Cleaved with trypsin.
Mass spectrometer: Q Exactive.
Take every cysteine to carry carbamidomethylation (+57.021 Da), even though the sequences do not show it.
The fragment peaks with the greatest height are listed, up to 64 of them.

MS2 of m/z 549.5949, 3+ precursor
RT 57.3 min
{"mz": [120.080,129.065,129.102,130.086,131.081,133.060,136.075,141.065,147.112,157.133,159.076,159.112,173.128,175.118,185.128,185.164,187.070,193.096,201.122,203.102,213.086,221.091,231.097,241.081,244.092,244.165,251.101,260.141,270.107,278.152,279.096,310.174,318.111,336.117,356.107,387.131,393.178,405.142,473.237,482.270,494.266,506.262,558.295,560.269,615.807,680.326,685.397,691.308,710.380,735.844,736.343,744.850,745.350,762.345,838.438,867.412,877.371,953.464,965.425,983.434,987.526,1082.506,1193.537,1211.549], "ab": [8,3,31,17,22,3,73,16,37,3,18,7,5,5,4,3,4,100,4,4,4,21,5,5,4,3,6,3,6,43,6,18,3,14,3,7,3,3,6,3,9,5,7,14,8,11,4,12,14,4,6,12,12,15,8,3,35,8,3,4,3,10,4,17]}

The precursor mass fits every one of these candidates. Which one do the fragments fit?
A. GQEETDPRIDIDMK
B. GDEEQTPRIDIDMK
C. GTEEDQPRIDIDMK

It's C: GTEEDQPRIDIDMK.

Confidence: 0.99
Identified fragments: 147.112 (y1 +K); 278.152 (y2 +M); 393.178 (y3 +D); 506.262 (y4 +I); 987.526 (y8); 494.266 (y8++); 558.295 (y9++ +Q); 615.807 (y10++ +D); 680.326 (y11++ +E); 744.850 (y12++ +E); 159.076 (b2 +GT); 129.102 (y1-H2O); 130.086 (y1-NH3); 260.141 (y2-H2O); 735.844 (y12-H2O++); 736.343 (y12-NH3++); 141.065 (b2-H2O); 270.107 (b3-H2O); 131.081 (a2); 482.270 (int PRID); 710.380 (int PRIDID); 745.350 (y12++ 13C)